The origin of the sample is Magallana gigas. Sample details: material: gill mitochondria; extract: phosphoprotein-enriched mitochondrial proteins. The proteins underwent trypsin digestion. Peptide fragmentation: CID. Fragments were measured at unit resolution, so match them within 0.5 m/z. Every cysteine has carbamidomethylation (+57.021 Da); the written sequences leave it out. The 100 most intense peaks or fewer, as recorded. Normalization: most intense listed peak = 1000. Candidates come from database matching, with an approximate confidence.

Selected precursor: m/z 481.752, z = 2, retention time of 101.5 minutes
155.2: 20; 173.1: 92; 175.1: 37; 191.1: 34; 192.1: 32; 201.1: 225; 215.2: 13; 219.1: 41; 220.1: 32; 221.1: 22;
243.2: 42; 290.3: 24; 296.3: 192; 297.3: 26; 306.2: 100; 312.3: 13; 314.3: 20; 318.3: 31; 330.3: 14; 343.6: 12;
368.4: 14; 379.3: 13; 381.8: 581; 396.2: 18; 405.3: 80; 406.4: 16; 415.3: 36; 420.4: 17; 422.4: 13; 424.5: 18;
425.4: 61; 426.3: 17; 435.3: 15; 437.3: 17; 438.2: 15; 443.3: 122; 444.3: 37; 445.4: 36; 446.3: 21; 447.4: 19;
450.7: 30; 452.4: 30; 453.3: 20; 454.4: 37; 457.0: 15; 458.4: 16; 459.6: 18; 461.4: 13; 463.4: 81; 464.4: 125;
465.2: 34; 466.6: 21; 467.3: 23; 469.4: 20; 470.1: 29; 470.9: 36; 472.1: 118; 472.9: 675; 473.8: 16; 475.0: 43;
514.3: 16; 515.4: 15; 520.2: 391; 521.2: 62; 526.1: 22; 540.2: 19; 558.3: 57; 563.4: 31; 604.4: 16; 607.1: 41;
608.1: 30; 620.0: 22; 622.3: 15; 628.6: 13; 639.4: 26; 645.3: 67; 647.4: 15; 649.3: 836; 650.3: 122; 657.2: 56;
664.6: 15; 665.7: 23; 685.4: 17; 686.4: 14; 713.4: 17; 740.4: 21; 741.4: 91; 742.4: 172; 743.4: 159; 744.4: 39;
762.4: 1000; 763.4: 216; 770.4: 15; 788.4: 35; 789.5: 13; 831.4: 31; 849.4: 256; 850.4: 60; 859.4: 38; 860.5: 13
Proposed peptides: {"LSIEDVMR": "99%"}
Modified residues: none
Monoisotopic mass: 961.4903 Da
Bond coverage: 7 of 7
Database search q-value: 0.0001
Neutral mass: 961.489 Da
Residues whose order the peaks leave open: none
Peak identities:
175.1	y1
306.2	y2
405.3	y3
520.2	y4
649.3	y5
762.4	y6
381.8	y6²⁺
849.4	y7
201.1	b2
314.3	b3
443.3	b4
558.3	b5
788.4	b7
831.4	y7-H2O
296.3	b3-H2O
639.4	b6-H2O
173.1	a2
415.3	a4
472.9	precursor-H2O²⁺
406.4	y3+i
444.3	b4+i
521.2	y4+i
650.3	y5+i
763.4	y6+i
789.5	b7+i
850.4	y7+i